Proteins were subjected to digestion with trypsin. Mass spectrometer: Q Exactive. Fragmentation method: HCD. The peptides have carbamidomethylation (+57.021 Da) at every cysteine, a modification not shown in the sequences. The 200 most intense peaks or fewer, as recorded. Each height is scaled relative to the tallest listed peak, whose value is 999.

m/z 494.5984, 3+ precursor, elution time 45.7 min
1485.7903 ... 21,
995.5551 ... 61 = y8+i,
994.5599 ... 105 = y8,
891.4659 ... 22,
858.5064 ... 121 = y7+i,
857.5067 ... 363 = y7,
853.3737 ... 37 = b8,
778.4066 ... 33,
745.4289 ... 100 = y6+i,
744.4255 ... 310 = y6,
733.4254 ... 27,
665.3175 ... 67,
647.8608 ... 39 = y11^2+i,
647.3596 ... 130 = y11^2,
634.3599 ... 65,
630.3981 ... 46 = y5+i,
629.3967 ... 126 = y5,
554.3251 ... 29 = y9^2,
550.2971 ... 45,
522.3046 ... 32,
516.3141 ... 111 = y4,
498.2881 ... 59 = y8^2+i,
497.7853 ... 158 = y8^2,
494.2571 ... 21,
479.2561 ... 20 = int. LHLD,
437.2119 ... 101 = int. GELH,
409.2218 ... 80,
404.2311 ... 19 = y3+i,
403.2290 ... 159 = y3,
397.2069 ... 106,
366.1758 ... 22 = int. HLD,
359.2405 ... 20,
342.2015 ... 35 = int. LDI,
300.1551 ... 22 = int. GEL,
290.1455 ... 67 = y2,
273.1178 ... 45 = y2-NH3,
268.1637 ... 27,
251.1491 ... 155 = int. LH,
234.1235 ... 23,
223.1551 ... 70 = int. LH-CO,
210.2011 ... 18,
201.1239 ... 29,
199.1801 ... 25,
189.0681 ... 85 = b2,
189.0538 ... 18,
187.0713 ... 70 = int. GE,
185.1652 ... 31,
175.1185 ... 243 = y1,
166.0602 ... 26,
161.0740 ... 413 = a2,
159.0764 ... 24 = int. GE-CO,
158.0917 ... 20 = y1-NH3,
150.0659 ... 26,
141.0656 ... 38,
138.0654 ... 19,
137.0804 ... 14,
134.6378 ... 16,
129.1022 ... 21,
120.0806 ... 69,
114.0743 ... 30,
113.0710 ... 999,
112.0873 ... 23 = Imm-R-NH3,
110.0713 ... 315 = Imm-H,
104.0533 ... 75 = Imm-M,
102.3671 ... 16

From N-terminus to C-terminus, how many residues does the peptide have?
13 residues.

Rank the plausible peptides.
GMGELHLDIIIDR (99%)

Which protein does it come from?
Elongation factor G (fusA, E6MHN5, Pseudoramibacter alactolyticus), residues 451 to 463.

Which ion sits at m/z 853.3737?
That's b8 at m/z 853.3737, in other words the first 8 residues (GMGELHLD), charge 1+.

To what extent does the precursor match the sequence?
m/z (calc) = 494.5975; error = +1.7 ppm.